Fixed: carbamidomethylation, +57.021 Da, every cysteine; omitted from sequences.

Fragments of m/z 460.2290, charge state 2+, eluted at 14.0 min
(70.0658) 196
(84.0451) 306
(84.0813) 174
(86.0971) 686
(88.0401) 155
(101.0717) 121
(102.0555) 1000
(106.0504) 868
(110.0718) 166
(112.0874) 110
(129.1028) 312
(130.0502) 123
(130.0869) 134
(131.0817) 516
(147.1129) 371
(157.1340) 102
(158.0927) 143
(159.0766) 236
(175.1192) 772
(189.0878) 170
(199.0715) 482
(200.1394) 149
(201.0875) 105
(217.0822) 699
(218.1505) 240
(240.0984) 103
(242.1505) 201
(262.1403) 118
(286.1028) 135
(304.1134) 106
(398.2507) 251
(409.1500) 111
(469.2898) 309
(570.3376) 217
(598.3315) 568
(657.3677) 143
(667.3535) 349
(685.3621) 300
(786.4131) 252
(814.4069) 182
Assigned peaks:
- immonium E-H2O, 84.0451
- immonium L/I, 86.0971
- y_1-H2O, 88.0401
- immonium Q, 101.0717
- immonium E, 102.0555
- y_1, 106.0504
- immonium R-NH3, 112.0874
- y_2-H2O, 217.0822
- y_3-H2O, 304.1134
- b_3, 398.2507
- b_4, 469.2898
- a_5, 570.3376
- b_5, 598.3315
- a_6, 657.3677
- b_6-H2O, 667.3535
- b_6, 685.3621
- a_7, 786.4131
- b_7, 814.4069
First choice: RQLAESES
Est. probability: 98%
Modifications: none | Molecular formula: C36H62N12O16 | Monoisotopic mass: 918.4407 Da | Share of listed intensity explained: 57% | Bond coverage: 5 of 7 | Protein: Paramyosin (unc-15, P10567) | Taxon: Caenorhabditis elegans | Neutral mass: 918.443 Da | Peptide ends: one end was not made by the enzyme

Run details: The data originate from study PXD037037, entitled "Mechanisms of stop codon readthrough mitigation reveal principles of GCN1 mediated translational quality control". Species listed for the study: Caenorhabditis elegans and Homo sapiens. Digestion of the proteins employed trypsin. Instrument: Q Exactive HF; fragmentation: HCD.